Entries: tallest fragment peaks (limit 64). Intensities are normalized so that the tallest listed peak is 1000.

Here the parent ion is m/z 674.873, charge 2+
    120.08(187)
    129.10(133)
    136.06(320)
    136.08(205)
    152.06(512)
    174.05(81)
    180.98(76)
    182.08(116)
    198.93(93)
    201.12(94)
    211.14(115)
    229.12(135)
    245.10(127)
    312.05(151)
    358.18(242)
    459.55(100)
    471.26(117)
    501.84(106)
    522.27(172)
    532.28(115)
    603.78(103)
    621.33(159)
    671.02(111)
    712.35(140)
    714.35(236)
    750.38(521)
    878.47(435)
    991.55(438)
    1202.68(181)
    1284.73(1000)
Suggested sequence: M[+15.9949]PLLKEVPRSY
Match confidence: very high, 99%
Competing matches: -
Modified residues: oxidation on M1
Elemental formula: C61H101N15O17S
Bond coverage: 7 of 10
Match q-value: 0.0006
Protein match: Zinc finger protein Aiolos (IKZF3, Q9UKT9)
Protein positions: 415-425
Order not fixed by the main ion series: M1-P2, P8-S10
Interpreted peaks:
    120.08(187) <?>
    129.10(133) <?>
    136.06(320) <?>
    136.08(205) <imm Y>
    152.06(512) <?>
    174.05(81) <?>
    180.98(76) <?>
    182.08(116) <y1>
    198.93(93) <?>
    201.12(94) <?>
    211.14(115) <?>
    229.12(135) <?>
    245.10(127) <b2>
    312.05(151) <?>
    358.18(242) <b3>
    459.55(100) <?>
    471.26(117) <b4>
    501.84(106) <?>
    522.27(172) <y4>
    532.28(115) <?>
    603.78(103) <?>
    621.33(159) <y5>
    671.02(111) <?>
    712.35(140) <?>
    714.35(236) <?>
    750.38(521) <y6>
    878.47(435) <y7>
    991.55(438) <y8>
    1202.68(181) <?>
    1284.73(1000) <?>

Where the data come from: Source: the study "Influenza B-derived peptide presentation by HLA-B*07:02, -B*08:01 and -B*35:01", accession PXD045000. Species sampled: Homo sapiens. Data were acquired on peptides that had not been treated with a protease. Data were collected on Q Exactive.